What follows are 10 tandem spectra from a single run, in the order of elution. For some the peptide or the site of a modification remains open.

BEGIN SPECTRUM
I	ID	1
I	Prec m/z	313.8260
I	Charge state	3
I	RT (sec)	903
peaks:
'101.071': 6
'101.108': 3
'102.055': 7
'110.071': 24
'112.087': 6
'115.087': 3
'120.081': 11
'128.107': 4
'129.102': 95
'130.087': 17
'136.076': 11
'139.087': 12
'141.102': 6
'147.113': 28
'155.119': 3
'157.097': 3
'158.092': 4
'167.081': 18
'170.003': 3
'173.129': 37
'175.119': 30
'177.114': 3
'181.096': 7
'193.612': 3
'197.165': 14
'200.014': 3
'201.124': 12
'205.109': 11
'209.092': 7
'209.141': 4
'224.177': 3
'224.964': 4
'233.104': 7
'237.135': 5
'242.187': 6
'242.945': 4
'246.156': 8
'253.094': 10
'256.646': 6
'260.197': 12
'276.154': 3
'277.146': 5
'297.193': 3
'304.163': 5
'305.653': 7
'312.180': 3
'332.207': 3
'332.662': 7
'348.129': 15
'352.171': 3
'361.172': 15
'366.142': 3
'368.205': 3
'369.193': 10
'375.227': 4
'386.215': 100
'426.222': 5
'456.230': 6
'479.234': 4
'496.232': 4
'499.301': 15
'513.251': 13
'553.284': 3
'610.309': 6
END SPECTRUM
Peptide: TVEPSGH(+57.02)R
Est. probability: 0.70
Could also be: another sequence or form (prob. 0.30)
Identified fragments:
| m/z | ion |
|---|---|
| 102.055 | imm(E) |
| 110.071 | imm(H) |
| 112.087 | imm(R-NH3) |
| 158.092 | y1-NH3 |
| 173.129 | a2 |
| 175.119 | y1 |
| 201.124 | b2 |
| 305.653 | y5²⁺ |
| 352.171 | y2-NH3 |
| 361.172 | y6-H2O²⁺ |
| 369.193 | y2 |
| 426.222 | y3 |
| 496.232 | b5-H2O |
| 513.251 | y4 |
| 610.309 | y5 |

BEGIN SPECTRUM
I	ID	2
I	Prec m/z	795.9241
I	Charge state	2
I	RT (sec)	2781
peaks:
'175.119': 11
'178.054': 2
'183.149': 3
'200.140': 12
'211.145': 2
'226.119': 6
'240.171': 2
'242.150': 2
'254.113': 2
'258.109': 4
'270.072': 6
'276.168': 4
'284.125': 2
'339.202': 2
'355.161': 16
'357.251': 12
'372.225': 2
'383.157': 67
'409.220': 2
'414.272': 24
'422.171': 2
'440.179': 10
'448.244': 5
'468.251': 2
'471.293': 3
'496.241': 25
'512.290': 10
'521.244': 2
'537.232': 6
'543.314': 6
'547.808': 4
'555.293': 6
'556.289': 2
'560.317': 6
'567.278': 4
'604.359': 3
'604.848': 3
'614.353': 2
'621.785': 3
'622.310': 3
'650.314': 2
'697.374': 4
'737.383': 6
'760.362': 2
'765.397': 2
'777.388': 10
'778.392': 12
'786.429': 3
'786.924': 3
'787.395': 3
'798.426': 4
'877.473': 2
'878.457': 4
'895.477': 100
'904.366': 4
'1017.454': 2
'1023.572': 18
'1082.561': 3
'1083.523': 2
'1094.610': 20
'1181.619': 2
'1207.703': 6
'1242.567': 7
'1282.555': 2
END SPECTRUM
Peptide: AVTHVSTAFSNTQVK selected as M+1
Est. probability: 0.25
Could also be: GVEHVSSVVERVHR selected as M+1 (prob. 0.05); another sequence or form (prob. 0.70)
More than one peptide fits the precursor and some of the fragments.
Identified fragments, assuming the first:
| m/z | ion |
|---|---|
| 409.220 | b4 |
| 1082.561 | y10 |
| 1181.619 | y11 |

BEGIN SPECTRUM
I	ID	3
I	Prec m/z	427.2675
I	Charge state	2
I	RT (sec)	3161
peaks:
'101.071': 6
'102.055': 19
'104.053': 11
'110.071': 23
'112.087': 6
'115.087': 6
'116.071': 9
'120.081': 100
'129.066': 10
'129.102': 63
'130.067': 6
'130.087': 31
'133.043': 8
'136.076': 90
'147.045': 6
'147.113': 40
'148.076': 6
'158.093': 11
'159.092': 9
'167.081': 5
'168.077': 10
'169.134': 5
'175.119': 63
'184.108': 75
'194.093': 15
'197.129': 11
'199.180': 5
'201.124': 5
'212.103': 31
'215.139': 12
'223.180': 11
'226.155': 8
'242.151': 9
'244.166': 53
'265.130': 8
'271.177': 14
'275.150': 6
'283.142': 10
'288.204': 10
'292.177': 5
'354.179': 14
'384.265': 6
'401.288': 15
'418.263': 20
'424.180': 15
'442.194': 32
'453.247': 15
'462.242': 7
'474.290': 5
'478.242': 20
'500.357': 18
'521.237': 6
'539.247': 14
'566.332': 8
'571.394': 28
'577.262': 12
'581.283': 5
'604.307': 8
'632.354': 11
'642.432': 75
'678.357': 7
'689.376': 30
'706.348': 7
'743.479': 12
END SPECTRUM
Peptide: QT(-18.01)AAVLLR
Est. probability: 0.80
Could also be: another sequence or form (prob. 0.20)
Identified fragments:
| m/z | ion |
|---|---|
| 101.071 | a1 |
| 112.087 | imm(R-NH3) |
| 158.093 | y1-NH3 |
| 175.119 | y1 |
| 184.108 | a2 |
| 194.093 | b2-H2O |
| 212.103 | b2 |
| 242.151 | AAV internal |
| 265.130 | b3-H2O |
| 271.177 | y2-NH3 |
| 283.142 | b3 |
| 288.204 | y2 |
| 354.179 | b4 |
| 384.265 | y3-NH3 |
| 401.288 | y3 |
| 418.263 | prec-H2O²⁺ |
| 453.247 | b5 |
| 500.357 | y4 |
| 566.332 | b6 |
| 571.394 | y5 |
| 642.432 | y6 |

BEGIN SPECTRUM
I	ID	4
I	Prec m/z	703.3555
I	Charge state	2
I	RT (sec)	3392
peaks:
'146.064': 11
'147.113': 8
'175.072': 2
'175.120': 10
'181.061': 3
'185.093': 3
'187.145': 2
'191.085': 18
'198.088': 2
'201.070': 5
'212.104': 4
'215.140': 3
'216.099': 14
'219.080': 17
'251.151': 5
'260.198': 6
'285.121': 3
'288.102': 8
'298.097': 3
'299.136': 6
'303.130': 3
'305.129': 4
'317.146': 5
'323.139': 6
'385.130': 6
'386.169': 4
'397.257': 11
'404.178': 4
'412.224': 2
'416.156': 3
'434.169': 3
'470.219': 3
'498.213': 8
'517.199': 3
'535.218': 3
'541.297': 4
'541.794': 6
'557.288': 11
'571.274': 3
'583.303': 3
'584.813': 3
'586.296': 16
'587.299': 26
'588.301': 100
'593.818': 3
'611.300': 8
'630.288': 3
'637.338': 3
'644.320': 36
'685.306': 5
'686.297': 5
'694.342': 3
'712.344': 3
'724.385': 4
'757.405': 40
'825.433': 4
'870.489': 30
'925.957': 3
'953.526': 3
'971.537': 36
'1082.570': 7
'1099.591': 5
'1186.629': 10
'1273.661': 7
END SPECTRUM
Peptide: MSSQTLLSC(+57.02)HLK selected as M+1
Est. probability: 0.99
Could also be: n/a
Mods: carbamidomethylation on C9
Residues the ladder does not order: none
Identified fragments:
| m/z | ion |
|---|---|
| 147.113 | y1 |
| 175.072 | SS internal |
| 187.145 | TL-CO internal |
| 191.085 | a2 |
| 198.088 | SQ-H2O internal |
| 201.070 | b2-H2O |
| 215.140 | TL internal |
| 216.099 | SQ internal |
| 219.080 | b2 |
| 251.151 | HL internal |
| 260.198 | y2 |
| 285.121 | SSQ-H2O internal |
| 288.102 | b3-H2O |
| 298.097 | C(+57.02)H internal |
| 299.136 | SQT-H2O internal |
| 303.130 | SSQ internal |
| 317.146 | SQT internal |
| 385.130 | SC(+57.02)H internal |
| 397.257 | y3 |
| 404.178 | SSQT internal |
| 434.169 | b4 |
| 498.213 | LSC(+57.02)H internal |
| 535.218 | b5 |
| 541.297 | y9-H2O²⁺ |
| 541.794 | y9-NH3²⁺ |
| 557.288 | y4 |
| 584.813 | y10-H2O²⁺ |
| 593.818 | y10²⁺ |
| 630.288 | b6-H2O |
| 637.338 | y11²⁺ |
| 644.320 | y5 |
| 694.342 | prec-NH3²⁺ |
| 757.405 | y6 |
| 870.489 | y7 |
| 953.526 | y8-H2O |
| 971.537 | y8 |
| 1082.570 | y9-NH3 |
| 1099.591 | y9 |
| 1186.629 | y10 |
| 1273.661 | y11 |

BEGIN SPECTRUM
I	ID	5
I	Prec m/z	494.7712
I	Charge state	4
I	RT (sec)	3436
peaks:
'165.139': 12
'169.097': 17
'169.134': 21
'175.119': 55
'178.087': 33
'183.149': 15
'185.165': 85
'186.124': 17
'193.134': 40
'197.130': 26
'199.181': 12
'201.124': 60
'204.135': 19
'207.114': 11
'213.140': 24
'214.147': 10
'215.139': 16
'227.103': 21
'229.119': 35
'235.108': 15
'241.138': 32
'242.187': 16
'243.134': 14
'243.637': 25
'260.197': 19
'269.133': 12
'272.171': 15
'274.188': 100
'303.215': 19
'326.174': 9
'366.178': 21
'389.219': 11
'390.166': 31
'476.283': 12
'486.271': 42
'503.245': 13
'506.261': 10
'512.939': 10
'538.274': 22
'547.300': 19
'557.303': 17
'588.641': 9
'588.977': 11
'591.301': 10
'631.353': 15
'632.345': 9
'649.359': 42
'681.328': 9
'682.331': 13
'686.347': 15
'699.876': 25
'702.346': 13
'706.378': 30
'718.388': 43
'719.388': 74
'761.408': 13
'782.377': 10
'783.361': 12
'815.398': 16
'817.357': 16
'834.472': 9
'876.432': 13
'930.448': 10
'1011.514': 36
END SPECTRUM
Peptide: LVDLHHGEQLK(+57.02)PEYLK
Est. probability: 0.35
Could also be: another sequence or form (prob. 0.65)
Identified fragments:
| m/z | ion |
|---|---|
| 185.165 | a2 |
| 242.187 | y2-H2O |
| 260.197 | y2 |
| 506.261 | b9-H2O²⁺ |
| 588.641 | y14³⁺ |
| 588.977 | y14³⁺ isotope |
| 631.353 | y10²⁺ |
| 649.359 | y5 |
| 699.876 | y11²⁺ |
| 834.472 | y6 |
| 1011.514 | b9-H2O |

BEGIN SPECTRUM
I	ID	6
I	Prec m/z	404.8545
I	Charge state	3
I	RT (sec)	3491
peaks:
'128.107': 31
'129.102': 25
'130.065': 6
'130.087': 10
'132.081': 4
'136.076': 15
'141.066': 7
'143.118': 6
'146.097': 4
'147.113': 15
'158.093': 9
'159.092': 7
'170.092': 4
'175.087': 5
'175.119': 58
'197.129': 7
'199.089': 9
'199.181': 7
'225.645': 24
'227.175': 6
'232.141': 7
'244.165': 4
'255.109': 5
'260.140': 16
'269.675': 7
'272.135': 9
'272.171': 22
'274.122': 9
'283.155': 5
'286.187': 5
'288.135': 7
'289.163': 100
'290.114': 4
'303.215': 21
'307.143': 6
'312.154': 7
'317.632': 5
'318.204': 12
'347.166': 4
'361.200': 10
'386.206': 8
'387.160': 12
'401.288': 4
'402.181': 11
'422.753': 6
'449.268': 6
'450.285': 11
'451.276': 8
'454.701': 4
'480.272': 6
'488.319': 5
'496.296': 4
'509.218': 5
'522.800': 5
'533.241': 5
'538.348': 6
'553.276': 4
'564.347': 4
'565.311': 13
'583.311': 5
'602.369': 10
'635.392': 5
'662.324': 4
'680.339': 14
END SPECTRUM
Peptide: GT(-18.01)FNMDDFKR
Est. probability: 0.75
Could also be: GTFNMD(-18.01)DFKR (prob. 0.05); another sequence or form (prob. 0.20)
The peaks do not settle the modification site.
Identified fragments, assuming the first:
| m/z | ion |
|---|---|
| 141.066 | b2 |
| 158.093 | y1-NH3 |
| 175.119 | y1 |
| 225.645 | y3²⁺ |
| 260.140 | a3 |
| 286.187 | y2-NH3 |
| 288.135 | b3 |
| 303.215 | y2 |
| 402.181 | b4 |
| 450.285 | y3 |
| 454.701 | y7-NH3²⁺ |
| 565.311 | y4 |
| 662.324 | y5-H2O |
| 680.339 | y5 |

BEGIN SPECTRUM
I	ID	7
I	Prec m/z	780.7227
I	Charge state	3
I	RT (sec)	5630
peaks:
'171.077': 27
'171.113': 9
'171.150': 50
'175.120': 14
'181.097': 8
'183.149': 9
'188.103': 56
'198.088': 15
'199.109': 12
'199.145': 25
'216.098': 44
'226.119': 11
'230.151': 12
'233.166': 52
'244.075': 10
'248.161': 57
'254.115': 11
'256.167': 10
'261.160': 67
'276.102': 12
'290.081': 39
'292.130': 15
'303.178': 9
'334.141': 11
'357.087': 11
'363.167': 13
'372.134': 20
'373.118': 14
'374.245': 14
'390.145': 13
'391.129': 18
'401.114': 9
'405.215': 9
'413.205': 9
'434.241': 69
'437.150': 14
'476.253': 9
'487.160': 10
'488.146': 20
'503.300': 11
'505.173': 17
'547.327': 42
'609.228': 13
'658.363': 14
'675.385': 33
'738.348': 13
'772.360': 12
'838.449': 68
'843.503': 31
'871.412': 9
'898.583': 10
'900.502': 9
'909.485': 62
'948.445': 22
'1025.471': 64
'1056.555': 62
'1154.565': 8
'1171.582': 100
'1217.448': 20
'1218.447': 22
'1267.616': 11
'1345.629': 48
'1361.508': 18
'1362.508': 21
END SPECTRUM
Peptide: IFIAPTVDESGK(+57.02)PFSFDEQR
Est. probability: 0.35
Could also be: another sequence or form (prob. 0.65)
Identified fragments:
| m/z | ion |
|---|---|
| 175.120 | y1 |
| 233.166 | a2 |
| 261.160 | b2 |
| 303.178 | y2 |
| 374.245 | b3 |
| 948.445 | y16²⁺ |
| 1025.471 | y8 |
| 1267.616 | y10 |

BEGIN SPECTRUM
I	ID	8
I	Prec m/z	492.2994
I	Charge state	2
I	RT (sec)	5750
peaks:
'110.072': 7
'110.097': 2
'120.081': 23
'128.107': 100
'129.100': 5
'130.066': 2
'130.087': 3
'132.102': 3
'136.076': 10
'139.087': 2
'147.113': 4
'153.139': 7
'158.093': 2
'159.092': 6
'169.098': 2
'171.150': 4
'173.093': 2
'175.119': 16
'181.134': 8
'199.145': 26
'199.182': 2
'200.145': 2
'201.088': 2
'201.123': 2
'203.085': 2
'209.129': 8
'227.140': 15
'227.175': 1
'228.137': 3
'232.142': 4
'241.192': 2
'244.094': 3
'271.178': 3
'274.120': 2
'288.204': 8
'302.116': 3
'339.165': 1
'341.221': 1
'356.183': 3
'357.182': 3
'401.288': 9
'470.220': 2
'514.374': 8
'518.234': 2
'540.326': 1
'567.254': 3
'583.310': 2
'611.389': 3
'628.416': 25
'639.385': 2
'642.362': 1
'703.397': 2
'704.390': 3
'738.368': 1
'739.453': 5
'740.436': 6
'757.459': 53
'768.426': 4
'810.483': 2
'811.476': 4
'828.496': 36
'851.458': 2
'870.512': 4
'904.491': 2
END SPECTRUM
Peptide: (+42.01)-LAENLILR
Est. probability: 0.75
Could also be: another sequence or form (prob. 0.25)
Identified fragments:
| m/z | ion |
|---|---|
| 128.107 | a1 |
| 158.093 | y1-NH3 |
| 173.093 | AE-CO internal |
| 175.119 | y1 |
| 199.145 | a2 |
| 199.182 | LI-CO internal |
| 201.088 | AE internal |
| 209.129 | b2-H2O |
| 227.140 | b2 |
| 227.175 | LI internal |
| 228.137 | NL internal |
| 244.094 | EN internal |
| 271.178 | y2-NH3 |
| 288.204 | y2 |
| 341.221 | NLI internal |
| 356.183 | b3 |
| 401.288 | y3 |
| 514.374 | y4 |
| 583.310 | b5 |
| 611.389 | y5-NH3 |
| 628.416 | y5 |
| 739.453 | y6-H2O |
| 740.436 | y6-NH3 |
| 757.459 | y6 |
| 810.483 | y7-H2O |
| 811.476 | y7-NH3 |
| 828.496 | y7 |

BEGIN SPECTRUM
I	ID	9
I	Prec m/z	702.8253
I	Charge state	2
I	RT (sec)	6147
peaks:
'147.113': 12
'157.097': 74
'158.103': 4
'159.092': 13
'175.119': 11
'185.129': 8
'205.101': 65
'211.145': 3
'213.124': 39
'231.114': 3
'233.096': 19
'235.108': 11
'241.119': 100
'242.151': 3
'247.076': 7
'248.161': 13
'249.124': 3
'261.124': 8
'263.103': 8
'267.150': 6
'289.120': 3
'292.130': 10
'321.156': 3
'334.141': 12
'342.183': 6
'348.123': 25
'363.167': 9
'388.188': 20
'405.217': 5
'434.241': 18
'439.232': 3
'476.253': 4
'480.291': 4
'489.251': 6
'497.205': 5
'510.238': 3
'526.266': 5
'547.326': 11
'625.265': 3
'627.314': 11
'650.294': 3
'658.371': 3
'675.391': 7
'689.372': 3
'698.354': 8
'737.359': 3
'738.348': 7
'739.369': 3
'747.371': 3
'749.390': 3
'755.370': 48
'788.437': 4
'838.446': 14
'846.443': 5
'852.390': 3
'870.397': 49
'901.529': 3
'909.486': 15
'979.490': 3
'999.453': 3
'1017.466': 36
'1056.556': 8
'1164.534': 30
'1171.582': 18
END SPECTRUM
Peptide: (+26.02)-VDFFDGATSTYR
Est. probability: 0.85
Could also be: another sequence or form (prob. 0.15)
Mods: an acetaldehyde adduct on the N-terminus
Residues the ladder does not order: V1-D2, T10-Y11
Identified fragments:
| m/z | ion |
|---|---|
| 175.119 | y1 |
| 213.124 | a2 |
| 235.108 | DF-CO internal |
| 241.119 | b2 |
| 263.103 | DF internal |
| 321.156 | y2-NH3 |
| 388.188 | b3 |
| 439.232 | y3 |
| 526.266 | y4 |
| 627.314 | y5 |
| 698.354 | y6 |
| 737.359 | y7-H2O |
| 738.348 | y7-NH3 |
| 755.370 | y7 |
| 852.390 | y8-H2O |
| 870.397 | y8 |
| 999.453 | y9-H2O |
| 1017.466 | y9 |
| 1164.534 | y10 |

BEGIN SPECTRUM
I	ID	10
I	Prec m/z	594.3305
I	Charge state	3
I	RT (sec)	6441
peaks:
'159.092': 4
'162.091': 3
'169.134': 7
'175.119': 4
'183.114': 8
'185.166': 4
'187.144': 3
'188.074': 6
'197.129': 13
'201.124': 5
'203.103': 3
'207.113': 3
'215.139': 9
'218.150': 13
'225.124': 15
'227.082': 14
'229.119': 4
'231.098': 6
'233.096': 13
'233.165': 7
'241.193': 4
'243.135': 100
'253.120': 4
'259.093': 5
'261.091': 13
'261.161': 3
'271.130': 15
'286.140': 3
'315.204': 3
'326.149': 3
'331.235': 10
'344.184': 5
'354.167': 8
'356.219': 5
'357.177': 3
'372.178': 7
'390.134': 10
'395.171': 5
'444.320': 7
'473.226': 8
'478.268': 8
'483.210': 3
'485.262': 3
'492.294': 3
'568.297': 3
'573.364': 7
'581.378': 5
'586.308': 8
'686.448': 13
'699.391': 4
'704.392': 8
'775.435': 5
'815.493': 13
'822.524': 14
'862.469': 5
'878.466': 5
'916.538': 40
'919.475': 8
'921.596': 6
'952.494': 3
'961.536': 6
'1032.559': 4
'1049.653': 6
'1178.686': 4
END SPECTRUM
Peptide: MEEIVEGAVGALHILAK selected as M+1
Est. probability: 0.99
Could also be: n/a
Mods: none
Residues the ladder does not order: M1-E2, I4-V5, G7-A8, G10-L12, A16-K17
Identified fragments:
| m/z | ion |
|---|---|
| 201.124 | y2-NH3 |
| 218.150 | y2 |
| 233.096 | a2 |
| 261.091 | b2 |
| 331.235 | y3 |
| 390.134 | b3 |
| 444.320 | y4 |
| 581.378 | y5 |
| 822.524 | y8 |
| 921.596 | y9 |
| 1049.653 | y11 |
| 1178.686 | y12 |

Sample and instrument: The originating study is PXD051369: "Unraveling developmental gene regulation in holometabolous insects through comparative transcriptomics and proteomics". The sample was prepared from Bombyx mori. Experimental condition: material: whole animal; time: pupa, day 3 post-pupation; stage: pupa. Proteolytic enzyme: trypsin. Instrument: Orbitrap Exploris 480; fragmentation: HCD.